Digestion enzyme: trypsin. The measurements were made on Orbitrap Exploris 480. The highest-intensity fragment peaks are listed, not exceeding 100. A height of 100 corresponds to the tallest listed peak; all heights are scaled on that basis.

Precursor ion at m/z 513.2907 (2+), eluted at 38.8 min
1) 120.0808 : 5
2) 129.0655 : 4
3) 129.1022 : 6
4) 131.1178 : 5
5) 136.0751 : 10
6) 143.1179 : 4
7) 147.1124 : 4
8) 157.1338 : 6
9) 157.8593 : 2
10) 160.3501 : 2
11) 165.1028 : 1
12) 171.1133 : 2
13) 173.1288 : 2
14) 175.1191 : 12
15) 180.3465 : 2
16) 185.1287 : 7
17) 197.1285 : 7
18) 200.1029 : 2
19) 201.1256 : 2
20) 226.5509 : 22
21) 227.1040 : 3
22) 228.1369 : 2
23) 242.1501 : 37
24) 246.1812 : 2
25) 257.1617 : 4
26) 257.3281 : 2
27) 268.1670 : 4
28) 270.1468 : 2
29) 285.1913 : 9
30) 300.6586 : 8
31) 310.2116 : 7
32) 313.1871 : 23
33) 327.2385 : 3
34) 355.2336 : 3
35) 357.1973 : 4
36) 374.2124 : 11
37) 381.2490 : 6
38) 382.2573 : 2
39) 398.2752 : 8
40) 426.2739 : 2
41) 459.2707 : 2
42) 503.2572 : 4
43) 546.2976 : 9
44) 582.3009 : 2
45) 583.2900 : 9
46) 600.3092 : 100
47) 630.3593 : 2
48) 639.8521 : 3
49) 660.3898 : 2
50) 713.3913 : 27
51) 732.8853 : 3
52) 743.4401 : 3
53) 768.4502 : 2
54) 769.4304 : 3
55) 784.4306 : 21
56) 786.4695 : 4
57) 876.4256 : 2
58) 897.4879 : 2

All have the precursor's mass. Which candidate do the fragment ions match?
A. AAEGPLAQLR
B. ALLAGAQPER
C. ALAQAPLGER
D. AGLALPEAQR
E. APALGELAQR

AGLALPEAQR (D).

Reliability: firm
What each peak is:
129.0655 → b_2
143.1179 → GL-CO internal
157.1338 → LA-CO internal
171.1133 → GL internal
175.1191 → y_1
185.1287 → LA internal
200.1029 → AQ internal
227.1040 → PE internal
242.1501 → b_3
285.1913 → a_4
300.6586 → y_5^2+
313.1871 → b_4
355.2336 → GLAL internal
357.1973 → y_6^2+
374.2124 → y_3
398.2752 → a_5
426.2739 → b_5
503.2572 → y_4
582.3009 → y_5-H2O
600.3092 → y_5
713.3913 → y_6
784.4306 → y_7